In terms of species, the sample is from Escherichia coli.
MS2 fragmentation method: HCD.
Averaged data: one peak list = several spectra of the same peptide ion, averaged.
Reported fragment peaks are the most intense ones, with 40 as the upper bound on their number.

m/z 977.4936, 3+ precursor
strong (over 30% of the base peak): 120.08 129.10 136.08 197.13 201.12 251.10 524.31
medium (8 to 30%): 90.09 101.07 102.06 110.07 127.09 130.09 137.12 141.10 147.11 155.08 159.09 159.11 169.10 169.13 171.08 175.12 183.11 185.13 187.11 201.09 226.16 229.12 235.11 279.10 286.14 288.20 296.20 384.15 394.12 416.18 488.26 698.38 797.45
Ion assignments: 101.07 (imm Q), 102.06 (imm E), 129.10 (y1-H2O), 130.09 (y1-NH3), 147.11 (y1), 159.11 (a2), 169.10 (b2-H2O), 187.11 (b2), 416.18 (b4), 797.45 (y7-H2O)
Proposed peptides:
- SVNDVKADEQILD(mmts)IGDASAQELAEILK | toss-up, 60%